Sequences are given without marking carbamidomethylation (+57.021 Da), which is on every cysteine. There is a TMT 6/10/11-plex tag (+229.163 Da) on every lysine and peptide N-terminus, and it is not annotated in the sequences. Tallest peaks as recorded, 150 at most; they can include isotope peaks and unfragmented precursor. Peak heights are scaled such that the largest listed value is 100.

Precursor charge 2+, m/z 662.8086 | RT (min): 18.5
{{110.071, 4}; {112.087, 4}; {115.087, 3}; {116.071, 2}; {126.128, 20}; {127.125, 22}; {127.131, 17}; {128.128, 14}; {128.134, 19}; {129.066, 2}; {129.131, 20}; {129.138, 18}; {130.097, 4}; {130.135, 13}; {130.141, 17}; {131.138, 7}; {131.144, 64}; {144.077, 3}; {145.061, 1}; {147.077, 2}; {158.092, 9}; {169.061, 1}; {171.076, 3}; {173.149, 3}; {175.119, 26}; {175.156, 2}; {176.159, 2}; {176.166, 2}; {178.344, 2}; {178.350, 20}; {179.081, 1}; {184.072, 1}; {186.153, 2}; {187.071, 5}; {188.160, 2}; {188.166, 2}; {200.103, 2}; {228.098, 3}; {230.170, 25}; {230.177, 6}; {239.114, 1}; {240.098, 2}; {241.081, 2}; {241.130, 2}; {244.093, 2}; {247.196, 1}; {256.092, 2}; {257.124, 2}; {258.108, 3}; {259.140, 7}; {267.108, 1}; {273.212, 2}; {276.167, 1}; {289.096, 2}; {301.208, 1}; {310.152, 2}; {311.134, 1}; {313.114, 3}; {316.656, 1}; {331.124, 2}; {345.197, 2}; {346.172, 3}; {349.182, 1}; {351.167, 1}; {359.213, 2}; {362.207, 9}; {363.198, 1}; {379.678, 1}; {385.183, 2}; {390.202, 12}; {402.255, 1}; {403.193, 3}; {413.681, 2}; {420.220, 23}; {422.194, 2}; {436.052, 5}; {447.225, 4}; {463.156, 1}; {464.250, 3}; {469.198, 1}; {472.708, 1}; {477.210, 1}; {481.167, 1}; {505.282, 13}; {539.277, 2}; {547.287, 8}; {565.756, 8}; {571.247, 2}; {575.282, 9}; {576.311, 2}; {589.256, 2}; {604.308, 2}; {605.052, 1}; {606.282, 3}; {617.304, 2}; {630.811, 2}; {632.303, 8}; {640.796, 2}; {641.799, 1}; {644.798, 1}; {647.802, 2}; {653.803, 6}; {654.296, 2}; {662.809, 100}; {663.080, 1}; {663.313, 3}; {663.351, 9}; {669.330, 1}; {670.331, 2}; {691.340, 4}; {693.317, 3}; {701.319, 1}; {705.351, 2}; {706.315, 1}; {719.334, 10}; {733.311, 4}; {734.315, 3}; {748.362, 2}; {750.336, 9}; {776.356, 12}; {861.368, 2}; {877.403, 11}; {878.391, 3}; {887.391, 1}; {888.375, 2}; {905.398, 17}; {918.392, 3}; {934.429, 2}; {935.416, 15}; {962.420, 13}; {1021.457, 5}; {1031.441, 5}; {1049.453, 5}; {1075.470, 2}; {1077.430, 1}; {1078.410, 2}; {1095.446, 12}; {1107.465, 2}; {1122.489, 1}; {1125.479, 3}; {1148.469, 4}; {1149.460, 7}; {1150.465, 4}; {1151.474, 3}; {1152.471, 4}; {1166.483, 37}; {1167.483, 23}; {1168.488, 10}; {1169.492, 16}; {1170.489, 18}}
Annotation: 175.119 y1 +R, 276.167 y2 +T, 363.198 y3 +S, 420.220 y4 +G, 606.282 y6 +GE, 693.317 y7 +S, 750.336 y8 +G, 878.391 y9 +Q, 935.416 y10 +G, 390.202 b1 +C, 447.225 b2 +G, 575.282 b3 +Q, 632.303 b4 +G, 719.334 b5 +S, 776.356 b6 +G, 905.398 b7 +E, 962.420 b8 +G, 1049.453 b9 +S, 158.092 y1-NH3, 259.140 y2-NH3, 346.172 y3-NH3, 403.193 y4-NH3, 589.256 y6-NH3, 733.311 y8-NH3, 861.368 y9-NH3, 918.392 y10-NH3, 701.319 b5-H2O, 887.391 b7-H2O, 888.375 b7-NH3, 1031.441 b9-H2O, 362.207 a1, 547.287 a3, 604.308 a4, 691.340 a5, 748.362 a6, 877.403 a7, 934.429 a8, 1021.457 a9, 653.803 precursor-H2O^2, 654.296 precursor-NH3^2, 662.809 precursor^2, 145.061 internal GS, 169.061 internal GE-H2O, 187.071 internal GE, 244.093 internal GEG, 331.124 internal GSGE, 112.087 immonium R-NH3, 230.170 tag ion, 126.128 tag reporter, 127.125 tag reporter, 127.131 tag reporter, 128.128 tag reporter, 128.134 tag reporter, 129.131 tag reporter, 129.138 tag reporter, 130.135 tag reporter, 130.141 tag reporter, 131.138 tag reporter, 131.144 tag reporter, 663.313 precursor^2+i, 734.315 y8-NH3+i
First choice: CGQGSGEGSTR (0.99)
Elemental formula: C47[13C]4H86N17[15N]O21S
Mass error: -1.0 ppm
Matched intensity: 66%
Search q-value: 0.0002
Protein match: 182 kDa tankyrase-1-binding protein (Tnks1bp1, P58871)
Residues: 779-789
Neutral mass: 1323.603 Da
Stretches of unproven order: none

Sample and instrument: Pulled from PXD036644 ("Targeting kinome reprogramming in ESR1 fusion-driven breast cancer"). Species in the dataset: Homo sapiens and Mus musculus. The sample: material: patient-derived xenograft tumor; clinical group: ER-positive breast cancer; fraction: 05. The sample was digested using trypsin. The fragmentation method was HCD, and the measurements were made on LTQ Orbitrap.